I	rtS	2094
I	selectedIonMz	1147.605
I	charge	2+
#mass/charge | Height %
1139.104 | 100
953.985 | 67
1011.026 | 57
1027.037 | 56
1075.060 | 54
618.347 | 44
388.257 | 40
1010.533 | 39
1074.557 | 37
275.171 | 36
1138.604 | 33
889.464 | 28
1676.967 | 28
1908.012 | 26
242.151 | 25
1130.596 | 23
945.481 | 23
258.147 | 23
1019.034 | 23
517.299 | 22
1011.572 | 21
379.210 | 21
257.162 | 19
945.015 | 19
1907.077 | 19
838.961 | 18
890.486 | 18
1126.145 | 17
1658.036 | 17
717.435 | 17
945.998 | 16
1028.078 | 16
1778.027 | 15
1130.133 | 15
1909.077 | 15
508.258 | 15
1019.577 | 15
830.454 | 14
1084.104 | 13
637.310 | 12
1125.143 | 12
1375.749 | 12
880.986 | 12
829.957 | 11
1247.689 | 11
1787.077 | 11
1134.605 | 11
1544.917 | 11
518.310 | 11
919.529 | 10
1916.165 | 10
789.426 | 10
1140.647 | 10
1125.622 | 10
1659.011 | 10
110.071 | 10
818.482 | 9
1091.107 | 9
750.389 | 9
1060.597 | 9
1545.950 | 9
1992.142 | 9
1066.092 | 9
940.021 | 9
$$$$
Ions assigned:
  110.071 Imm-H
  242.151 b2
  257.162 y2-H2O
  258.147 y2-NH3
  275.171 y2
  379.210 b3
  388.257 y3
  508.258 b4
  517.299 y4
  618.347 y5
  889.464 b15²⁺
  945.481 b16-NH3²⁺
  953.985 b16²⁺
  1010.533 b17²⁺
  1011.026 b17²⁺ M+1
  1027.037 y17²⁺
  1074.557 b18²⁺
  1075.060 b18²⁺ M+1
  1138.604 precursor-H2O²⁺
  1139.104 precursor-NH3²⁺
Peptide matches:
1. IQHEELNNRIQTTVTELQK [0.99]
Mods: none
Elemental formula: C97H164N30O34
Cleavages seen: 8 of 18
From protein: Early endosome antigen 1 (EEA1, Q15075)
Neutral mass: 2293.195 Da

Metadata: Derived from Homo sapiens. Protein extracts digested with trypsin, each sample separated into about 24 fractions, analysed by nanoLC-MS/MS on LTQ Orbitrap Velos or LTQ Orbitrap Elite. Digestion of the proteins employed trypsin. Fragmentation: HCD.